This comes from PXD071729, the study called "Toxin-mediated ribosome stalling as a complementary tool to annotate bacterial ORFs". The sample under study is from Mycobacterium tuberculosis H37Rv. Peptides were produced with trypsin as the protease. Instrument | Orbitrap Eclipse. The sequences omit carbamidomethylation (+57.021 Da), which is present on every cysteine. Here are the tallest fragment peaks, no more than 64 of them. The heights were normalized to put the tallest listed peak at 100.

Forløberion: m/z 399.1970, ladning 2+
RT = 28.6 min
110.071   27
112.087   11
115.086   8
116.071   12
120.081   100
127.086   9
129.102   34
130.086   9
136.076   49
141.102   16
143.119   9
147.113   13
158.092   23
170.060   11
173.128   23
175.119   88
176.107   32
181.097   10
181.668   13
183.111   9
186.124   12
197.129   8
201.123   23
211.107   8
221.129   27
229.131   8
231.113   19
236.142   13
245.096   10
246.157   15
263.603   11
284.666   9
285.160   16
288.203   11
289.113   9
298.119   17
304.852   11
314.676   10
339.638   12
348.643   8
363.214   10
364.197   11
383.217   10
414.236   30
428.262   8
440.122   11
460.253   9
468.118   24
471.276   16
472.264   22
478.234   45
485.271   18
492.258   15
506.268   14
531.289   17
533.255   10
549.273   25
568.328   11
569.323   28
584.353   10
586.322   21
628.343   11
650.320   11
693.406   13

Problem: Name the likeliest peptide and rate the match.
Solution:
  FTAPM[Oxidation]SK: 0.98

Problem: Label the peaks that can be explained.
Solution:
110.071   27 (unknown)
112.087   11 (unknown)
115.086   8 (unknown)
116.071   12 (unknown)
120.081   100 (imm(F))
127.086   9 (unknown)
129.102   34 (y1-H2O)
130.086   9 (y1-NH3)
136.076   49 (unknown)
141.102   16 (unknown)
143.119   9 (unknown)
147.113   13 (y1)
158.092   23 (unknown)
170.060   11 (unknown)
173.128   23 (unknown)
175.119   88 (unknown)
176.107   32 (unknown)
181.097   10 (unknown)
181.668   13 (unknown)
183.111   9 (unknown)
186.124   12 (unknown)
197.129   8 (unknown)
201.123   23 (unknown)
211.107   8 (unknown)
221.129   27 (a2)
229.131   8 (unknown)
231.113   19 (b2-H2O)
236.142   13 (unknown)
245.096   10 (unknown)
246.157   15 (unknown)
263.603   11 (unknown)
284.666   9 (unknown)
285.160   16 (unknown)
288.203   11 (unknown)
289.113   9 (unknown)
298.119   17 (unknown)
304.852   11 (unknown)
314.676   10 (unknown)
339.638   12 (unknown)
348.643   8 (unknown)
363.214   10 (unknown)
364.197   11 (unknown)
383.217   10 (unknown)
414.236   30 (y4-CH4SO)
428.262   8 (unknown)
440.122   11 (unknown)
460.253   9 (unknown)
468.118   24 (unknown)
471.276   16 (unknown)
472.264   22 (unknown)
478.234   45 (y4)
485.271   18 (y5-CH4SO)
492.258   15 (unknown)
506.268   14 (unknown)
531.289   17 (unknown)
533.255   10 (unknown)
549.273   25 (y5)
568.328   11 (unknown)
569.323   28 (unknown)
584.353   10 (unknown)
586.322   21 (y6-CH4SO)
628.343   11 (unknown)
650.320   11 (y6)
693.406   13 (unknown)

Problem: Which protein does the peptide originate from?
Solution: L-asparagine permease 2 (ansP2, P9WQM7), residues 334 to 340.

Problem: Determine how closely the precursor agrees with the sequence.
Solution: Taking 399.1967 as the calculated m/z, the error equals +0.7 ppm.

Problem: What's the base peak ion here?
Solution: It is imm(F) at m/z 120.081: the immonium ion of phenylalanine.

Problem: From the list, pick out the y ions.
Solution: y1, y4, y5 and y6.